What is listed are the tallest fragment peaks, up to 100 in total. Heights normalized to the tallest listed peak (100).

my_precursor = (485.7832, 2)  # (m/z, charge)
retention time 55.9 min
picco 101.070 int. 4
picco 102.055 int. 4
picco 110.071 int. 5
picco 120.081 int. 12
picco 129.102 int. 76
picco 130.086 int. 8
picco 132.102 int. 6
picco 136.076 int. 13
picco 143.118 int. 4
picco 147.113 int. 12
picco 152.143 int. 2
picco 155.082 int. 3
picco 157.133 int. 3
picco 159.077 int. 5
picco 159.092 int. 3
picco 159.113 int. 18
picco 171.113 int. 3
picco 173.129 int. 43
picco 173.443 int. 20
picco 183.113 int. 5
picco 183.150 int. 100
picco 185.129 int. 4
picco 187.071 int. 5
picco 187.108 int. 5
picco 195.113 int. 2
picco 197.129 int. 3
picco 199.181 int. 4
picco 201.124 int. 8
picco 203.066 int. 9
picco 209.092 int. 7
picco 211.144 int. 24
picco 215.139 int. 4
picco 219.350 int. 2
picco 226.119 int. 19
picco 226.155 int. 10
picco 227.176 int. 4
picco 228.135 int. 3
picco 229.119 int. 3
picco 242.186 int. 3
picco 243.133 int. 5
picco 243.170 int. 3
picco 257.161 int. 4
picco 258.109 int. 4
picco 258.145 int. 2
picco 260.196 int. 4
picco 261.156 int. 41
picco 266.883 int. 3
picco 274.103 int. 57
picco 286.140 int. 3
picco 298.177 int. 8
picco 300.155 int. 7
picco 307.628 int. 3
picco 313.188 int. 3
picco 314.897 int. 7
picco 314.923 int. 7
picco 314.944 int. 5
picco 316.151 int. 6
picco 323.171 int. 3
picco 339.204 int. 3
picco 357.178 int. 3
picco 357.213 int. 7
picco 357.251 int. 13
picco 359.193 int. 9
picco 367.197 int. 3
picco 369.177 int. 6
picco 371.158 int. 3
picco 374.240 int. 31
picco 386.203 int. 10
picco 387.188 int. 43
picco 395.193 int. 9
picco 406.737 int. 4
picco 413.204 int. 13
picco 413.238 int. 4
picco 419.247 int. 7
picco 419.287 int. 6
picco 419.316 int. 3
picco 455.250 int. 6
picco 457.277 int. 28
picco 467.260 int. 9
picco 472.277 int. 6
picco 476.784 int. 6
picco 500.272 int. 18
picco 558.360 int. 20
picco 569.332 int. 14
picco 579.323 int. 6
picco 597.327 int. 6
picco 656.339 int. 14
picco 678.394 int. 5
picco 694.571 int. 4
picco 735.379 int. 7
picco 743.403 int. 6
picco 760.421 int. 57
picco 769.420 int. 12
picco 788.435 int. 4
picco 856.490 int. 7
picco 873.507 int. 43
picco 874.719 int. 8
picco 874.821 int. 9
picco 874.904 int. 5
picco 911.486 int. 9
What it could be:
1. PLSDALLNK [99%]
PTMs: none; Mass error: +2.4 ppm; Matched intensity: 52%; Bonds covered: 7 of 8; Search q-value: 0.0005; Protein's organism: Homo sapiens
Matched peaks:
ion	m/z
y(1)-18	129.102
y(1)-17	130.086
y(1)	147.113
a(2)	183.150
b(2)	211.144
y(2)	261.156
internal-SDA	274.103
b(3)	298.177
internal-DAL	300.155
internal-LSD	316.151
y(3)-17	357.213
y(3)	374.240
internal-LSDA	387.188
b(4)-18	395.193
b(4)	413.204
internal-DALL	413.238
y(5)	558.360
a(6)	569.332
b(6)	597.327
y(7)	760.421
y(8)	873.507

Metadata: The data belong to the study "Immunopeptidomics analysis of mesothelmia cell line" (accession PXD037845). Sample source (organism): Homo sapiens. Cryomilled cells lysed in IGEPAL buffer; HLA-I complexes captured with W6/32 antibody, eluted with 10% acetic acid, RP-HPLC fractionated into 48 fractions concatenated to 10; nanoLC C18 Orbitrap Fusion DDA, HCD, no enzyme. Digestion: none; peptides measured without protease treatment. Data acquired on Orbitrap Fusion.